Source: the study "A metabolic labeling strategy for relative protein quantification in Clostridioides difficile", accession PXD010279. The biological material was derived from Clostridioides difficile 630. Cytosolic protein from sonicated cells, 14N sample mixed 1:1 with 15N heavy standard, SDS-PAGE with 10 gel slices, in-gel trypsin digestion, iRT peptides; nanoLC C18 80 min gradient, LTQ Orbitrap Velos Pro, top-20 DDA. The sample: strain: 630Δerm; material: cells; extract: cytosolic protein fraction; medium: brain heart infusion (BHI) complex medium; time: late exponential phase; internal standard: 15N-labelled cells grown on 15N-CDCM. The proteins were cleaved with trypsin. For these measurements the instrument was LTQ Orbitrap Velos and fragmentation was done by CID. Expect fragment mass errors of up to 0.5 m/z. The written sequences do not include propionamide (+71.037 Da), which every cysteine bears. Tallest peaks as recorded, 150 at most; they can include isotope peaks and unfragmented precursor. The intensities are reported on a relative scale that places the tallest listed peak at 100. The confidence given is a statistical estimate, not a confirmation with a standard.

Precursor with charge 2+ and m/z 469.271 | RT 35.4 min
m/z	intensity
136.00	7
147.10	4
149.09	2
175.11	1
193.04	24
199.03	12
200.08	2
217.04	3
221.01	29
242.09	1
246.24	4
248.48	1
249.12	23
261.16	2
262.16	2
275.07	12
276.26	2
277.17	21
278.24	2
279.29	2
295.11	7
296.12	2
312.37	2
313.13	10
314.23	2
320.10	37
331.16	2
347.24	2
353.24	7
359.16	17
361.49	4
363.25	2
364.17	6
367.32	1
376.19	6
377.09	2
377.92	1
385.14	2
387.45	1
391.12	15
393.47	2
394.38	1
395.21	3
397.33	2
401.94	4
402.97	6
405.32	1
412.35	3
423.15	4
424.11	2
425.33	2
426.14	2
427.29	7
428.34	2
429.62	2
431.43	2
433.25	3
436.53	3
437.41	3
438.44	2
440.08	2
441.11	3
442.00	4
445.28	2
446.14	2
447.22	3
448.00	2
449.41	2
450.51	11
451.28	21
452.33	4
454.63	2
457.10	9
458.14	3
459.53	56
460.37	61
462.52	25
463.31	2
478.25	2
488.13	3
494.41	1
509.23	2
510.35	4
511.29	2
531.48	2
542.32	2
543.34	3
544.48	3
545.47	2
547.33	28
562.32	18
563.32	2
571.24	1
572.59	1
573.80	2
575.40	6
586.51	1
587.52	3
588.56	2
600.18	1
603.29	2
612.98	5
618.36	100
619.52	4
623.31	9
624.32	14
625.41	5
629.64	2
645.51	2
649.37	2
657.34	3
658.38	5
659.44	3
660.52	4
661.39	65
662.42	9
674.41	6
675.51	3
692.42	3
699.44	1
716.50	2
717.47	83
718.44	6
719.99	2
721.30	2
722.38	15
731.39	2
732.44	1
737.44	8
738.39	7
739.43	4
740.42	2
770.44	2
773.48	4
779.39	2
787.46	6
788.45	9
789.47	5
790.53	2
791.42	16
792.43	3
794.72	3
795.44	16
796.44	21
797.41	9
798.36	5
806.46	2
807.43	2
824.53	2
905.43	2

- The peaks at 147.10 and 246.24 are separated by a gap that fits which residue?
  Measured gap 99.14 versus residue mass 99.07: a match to valine (V).

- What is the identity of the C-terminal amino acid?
  Lysine (K).

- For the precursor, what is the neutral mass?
  936.527 Da, calculated as (m/z − 1.00728) × 2.

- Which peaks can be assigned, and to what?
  [(136.00, "Imm-Y"), (147.10, "y_1"), (193.04, "a_2"), (221.01, "b_2"), (246.24, "y_2"), (320.10, "b_3"), (359.16, "y_3"), (391.12, "b_4"), (547.33, "y_5"), (618.36, "y_6"), (619.52, "y_6 isotope"), (674.41, "b_7-H2O"), (675.51, "b_7-H2O isotope"), (692.42, "b_7"), (717.47, "y_7"), (718.44, "y_7 isotope"), (773.48, "b_8-H2O"), (791.42, "b_8"), (792.43, "b_8 isotope")]

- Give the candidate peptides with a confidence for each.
  GYVASTLVK [0.99]

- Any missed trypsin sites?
  None were missed.